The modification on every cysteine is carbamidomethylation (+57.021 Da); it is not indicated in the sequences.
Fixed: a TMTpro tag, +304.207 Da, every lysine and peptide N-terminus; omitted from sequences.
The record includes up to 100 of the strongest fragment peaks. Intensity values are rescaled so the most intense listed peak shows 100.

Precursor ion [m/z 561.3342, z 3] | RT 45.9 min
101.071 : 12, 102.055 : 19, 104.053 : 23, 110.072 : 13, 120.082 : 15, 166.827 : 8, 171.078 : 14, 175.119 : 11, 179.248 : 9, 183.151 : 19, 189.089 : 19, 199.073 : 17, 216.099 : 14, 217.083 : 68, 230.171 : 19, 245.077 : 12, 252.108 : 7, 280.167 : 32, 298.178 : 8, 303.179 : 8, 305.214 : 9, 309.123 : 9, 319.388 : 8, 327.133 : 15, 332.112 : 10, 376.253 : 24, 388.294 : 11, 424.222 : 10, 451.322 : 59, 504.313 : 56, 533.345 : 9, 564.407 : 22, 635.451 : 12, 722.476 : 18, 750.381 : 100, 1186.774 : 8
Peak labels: y1 +K (451.322); y2 +L (564.407); y3 +A (635.451); y4 +S (722.476); b1 +A (376.253); b2 +Q (504.313); b4 +MD (750.381); internal PLS-H2O (280.167); internal PLS (298.178); imm(Q) (101.071); imm(M) (104.053); whole tag (305.214)
Candidates, best first:
1. AQMDPLSALK	99%
PTMs: only the fixed ones; Molecular formula: C62[13C]14H130N14[15N]4O21S; Precursor error: +4.6 ppm; Share of listed intensity explained: 52%; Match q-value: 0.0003; Observed mass: 1680.981 Da

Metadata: The sample was taken from Mus musculus. Medial prefrontal cortex lysed in SDS buffer with protease inhibitors, reduced with DTT, alkylated with iodoacetamide, acetone precipitated, digested, TMT labelled; LC-MS/MS on Orbitrap Fusion Lumos. The sample: material: medial prefrontal cortex. The peptides result from digestion with trypsin. The mass spectrometer used for acquisition was Orbitrap Fusion Lumos.